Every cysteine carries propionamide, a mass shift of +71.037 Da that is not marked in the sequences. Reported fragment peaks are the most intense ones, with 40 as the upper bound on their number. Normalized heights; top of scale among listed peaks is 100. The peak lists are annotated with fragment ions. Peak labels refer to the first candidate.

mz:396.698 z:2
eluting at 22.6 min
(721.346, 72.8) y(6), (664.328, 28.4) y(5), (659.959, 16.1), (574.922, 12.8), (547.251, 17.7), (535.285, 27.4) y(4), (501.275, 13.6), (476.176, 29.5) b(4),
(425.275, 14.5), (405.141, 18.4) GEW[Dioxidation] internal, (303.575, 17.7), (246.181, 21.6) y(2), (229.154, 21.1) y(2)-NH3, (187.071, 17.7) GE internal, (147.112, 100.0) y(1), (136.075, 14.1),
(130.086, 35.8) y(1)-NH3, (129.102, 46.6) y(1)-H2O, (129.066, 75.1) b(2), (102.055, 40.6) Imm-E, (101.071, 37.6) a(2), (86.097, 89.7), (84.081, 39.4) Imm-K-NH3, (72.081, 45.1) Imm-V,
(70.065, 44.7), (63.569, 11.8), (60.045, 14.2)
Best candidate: AGEW[Dioxidation]AVK (very likely, 90%)
Elemental formula: C35H53N9O12 | Monoisotopic mass: 791.3814 Da | Observed mass: 791.381 Da

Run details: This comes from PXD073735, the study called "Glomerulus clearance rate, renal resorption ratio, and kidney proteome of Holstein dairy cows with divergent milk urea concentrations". The sample comes from Bos taurus. Recorded for this sample: strain: German Holstein; material: kidney cortex and medulla; medium: total mixed ration, 15% crude protein. Protein cleavage by trypsin. Measurements were performed with Q Exactive HF as the instrument.